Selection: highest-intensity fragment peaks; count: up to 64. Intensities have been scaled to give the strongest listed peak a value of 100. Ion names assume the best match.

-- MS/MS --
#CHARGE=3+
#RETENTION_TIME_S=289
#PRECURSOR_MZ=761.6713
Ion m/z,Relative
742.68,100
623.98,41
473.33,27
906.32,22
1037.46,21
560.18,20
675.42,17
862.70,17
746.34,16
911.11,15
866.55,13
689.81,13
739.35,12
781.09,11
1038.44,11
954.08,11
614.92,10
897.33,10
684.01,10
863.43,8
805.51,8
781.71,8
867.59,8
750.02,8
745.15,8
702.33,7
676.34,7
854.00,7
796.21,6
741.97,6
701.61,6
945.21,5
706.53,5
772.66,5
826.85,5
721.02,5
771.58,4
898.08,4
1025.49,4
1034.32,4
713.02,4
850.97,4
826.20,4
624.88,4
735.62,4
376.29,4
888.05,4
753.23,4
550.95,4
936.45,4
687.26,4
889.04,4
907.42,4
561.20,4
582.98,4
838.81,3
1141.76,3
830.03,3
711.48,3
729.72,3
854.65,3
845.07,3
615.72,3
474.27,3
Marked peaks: 376.29 = y1+ +K[TMT6plex] | 473.33 = y2+ +P | 560.18 = y3+ +S | 675.42 = y4+ +D | 746.34 = y5+ +A | 623.98 = y10++ | 781.09 = y13++ +ASR | 954.08 = y17++ | 689.81 = y18+++ +C[Carbamidomethyl] | 1037.46 = b10+ | 862.70 = b17++ | 906.32 = b18++ +S | 614.92 = y10-H2O++ | 863.43 = b9-H2O+ | 897.33 = b18-NH3++ or b18-H2O++ | 474.27 = y2+ isotope | 561.20 = y3+ isotope | 676.34 = y4+ isotope | 1038.44 = b10+ isotope
Matches: {"TDC[Carbamidomethyl]SSGDASRPSSDNADSPK[TMT6plex]": 0.99}
Molecular formula: C85[13C]4H144N27[15N]O40S
Monoisotopic mass: 2281.9920 Da
Explained intensity: 45%
Cleavages seen: 9 of 19
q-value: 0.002
Protein: Rho guanine nucleotide exchange factor 12 (ARHGEF12, Q9NZN5)
Location: 292-311
Measured neutral mass: 2281.992 Da
Order taken from the database: T1-D2, S4-D7, A8-R10, P11-N15

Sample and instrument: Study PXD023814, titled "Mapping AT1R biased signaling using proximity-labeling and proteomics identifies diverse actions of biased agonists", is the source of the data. Source organism: Homo sapiens. Sample conditions: material: cells (streptavidin-enriched proximity-labeled proteins); genotype: doxycycline-inducible AT1R-APEX overexpression; extract: biotin-streptavidin enrichment; method: TMT multiplexed labeling, Orbitrap. Proteins were digested with trypsin. The technique used to fragment the peptides was CID. Expect fragment mass errors of up to 0.5 m/z.